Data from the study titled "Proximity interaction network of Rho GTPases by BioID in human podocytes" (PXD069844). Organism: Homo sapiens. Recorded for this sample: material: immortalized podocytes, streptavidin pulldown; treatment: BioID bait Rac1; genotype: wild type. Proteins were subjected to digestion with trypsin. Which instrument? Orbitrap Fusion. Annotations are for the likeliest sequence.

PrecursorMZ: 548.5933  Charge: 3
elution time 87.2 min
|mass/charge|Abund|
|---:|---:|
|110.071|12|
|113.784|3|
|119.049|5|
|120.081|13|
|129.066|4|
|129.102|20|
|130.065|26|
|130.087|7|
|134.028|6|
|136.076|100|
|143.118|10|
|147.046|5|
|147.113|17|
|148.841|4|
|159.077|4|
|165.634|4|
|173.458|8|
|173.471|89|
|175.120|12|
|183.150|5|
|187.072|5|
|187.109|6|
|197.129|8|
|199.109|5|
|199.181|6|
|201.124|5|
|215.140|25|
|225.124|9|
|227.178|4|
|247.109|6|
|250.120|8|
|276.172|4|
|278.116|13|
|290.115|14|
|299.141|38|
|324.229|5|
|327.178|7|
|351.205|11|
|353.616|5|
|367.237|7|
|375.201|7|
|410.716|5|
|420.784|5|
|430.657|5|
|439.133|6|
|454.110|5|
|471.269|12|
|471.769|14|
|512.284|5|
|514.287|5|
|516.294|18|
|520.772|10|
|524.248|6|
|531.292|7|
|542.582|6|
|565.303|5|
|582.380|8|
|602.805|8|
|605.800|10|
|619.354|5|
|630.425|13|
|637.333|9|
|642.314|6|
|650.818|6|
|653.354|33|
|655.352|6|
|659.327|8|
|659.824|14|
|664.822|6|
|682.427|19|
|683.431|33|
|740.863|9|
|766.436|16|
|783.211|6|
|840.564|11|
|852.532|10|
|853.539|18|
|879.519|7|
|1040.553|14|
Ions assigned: 175.120 -> y1+ | 516.294 -> y4+ | 653.354 -> y5+ | 327.178 -> y5++ | 766.436 -> y6+ | 879.519 -> y7+ | 1040.553 -> y8+ | 520.772 -> y8++ | 659.327 -> y10++ | 740.863 -> y11++ | 375.201 -> y6-NH3++ | 650.818 -> y10-NH3++ | 299.141 -> a2+ | 542.582 -> parent-H2O+++ | 439.133 -> internal NYC[Carboxymethyl] | 110.071 -> imm H | 136.076 -> imm Y
First choice: YYNYC[Carboxymethyl]LIHNVQR
Assignment confidence: 0.99
Modifications: carboxymethylation on C5
Source protein: Peptidyl-prolyl cis-trans isomerase-like 4 (PPIL4, Q8WUA2)
Position in protein: 36-47
Protein's organism: Homo sapiens
Measured neutral mass: 1642.758 Da
Residues whose order the peaks leave open: N3-Y4, N9-Q11